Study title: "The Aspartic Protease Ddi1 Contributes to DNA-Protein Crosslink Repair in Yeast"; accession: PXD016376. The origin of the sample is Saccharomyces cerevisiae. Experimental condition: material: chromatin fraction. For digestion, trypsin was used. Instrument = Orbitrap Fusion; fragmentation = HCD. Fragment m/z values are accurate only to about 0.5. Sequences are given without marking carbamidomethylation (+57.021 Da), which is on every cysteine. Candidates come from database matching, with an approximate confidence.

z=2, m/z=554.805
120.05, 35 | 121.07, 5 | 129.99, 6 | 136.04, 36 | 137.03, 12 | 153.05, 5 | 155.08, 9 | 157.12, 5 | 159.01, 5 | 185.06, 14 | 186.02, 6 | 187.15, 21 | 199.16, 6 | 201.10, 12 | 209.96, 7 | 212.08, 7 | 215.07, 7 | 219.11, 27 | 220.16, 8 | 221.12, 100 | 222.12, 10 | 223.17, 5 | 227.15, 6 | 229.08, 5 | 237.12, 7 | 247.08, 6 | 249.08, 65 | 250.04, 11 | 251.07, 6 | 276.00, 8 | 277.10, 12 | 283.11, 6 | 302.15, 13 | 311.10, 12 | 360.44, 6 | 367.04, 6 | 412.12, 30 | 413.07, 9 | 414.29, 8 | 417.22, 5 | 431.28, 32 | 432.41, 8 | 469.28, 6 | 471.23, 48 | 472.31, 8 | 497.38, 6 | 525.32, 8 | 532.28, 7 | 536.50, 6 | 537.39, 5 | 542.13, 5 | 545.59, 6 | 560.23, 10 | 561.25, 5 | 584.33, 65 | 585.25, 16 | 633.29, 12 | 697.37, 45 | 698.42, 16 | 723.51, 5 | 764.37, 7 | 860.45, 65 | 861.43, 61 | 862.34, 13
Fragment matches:
mz,ion
120.05,immonium F
136.04,immonium Y
185.06,y1
221.12,a2
249.08,b2
412.12,b3
413.07,b3 M+1
471.23,y4
472.31,y4 M+1
525.32,b4
584.33,y5
585.25,y5 M+1
697.37,y6
698.42,y6 M+1
860.45,y7
Interpretation: TFYIIGQTR[Label:13C(6)15N(4)]
How sure: firm, 99%
Elemental formula: C45[13C]6H79N9[15N]4O14
Monoisotopic mass: 1107.5952 Da
Bond coverage: 5 of 8
From protein: Myosin-3 (MYO3, P36006)
Protein positions: 841-849
Organism: Saccharomyces cerevisiae